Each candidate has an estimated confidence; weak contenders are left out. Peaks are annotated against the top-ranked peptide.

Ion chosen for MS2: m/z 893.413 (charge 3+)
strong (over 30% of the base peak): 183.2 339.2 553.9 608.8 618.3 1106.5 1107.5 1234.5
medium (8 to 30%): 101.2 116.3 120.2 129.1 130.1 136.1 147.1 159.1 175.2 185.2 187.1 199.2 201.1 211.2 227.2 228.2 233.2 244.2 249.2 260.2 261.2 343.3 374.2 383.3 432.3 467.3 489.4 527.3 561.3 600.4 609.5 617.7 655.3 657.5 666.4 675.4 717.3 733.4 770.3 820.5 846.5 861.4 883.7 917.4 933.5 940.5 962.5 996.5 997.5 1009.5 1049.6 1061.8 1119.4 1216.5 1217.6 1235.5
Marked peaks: Imm-F (120.2); y_1-H2O (129.1); Imm-Y (136.1); y_1 (147.1); Imm-W (159.1); a_2 (175.2); y_2-H2O (228.2); y_3 (432.3); y_9++ (553.9); y_4 (561.3); b_11-H2O++ (608.8); y_5 (618.3); b_6 (655.3); b_12++ (666.4); y_6 (733.4); b_7 (770.3); y_7 (846.5); b_8 (917.4); y_8 (1009.5); y_9 (1106.5); y_9 iso1 (1107.5); b_10 (1119.4); b_11-H2O or y_10-H2O (1216.5); b_11 (1234.5); b_11 iso1 (1235.5)
Peptide matches:
1) N[Deamidated]SDTVHDFTTDPIQPYIDGEWVK	0.80
2) another sequence or form	0.20

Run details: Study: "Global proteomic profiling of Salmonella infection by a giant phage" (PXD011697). Experimental condition: organism: Salmonella enterica serovar Typhimurium; material: cells; medium: M9CA medium with glucose. The protein sample was treated with trypsin for digestion. Tandem mass spectra were obtained on Orbitrap Fusion Lumos. Fragment masses are of low resolution, good to about 0.5 m/z.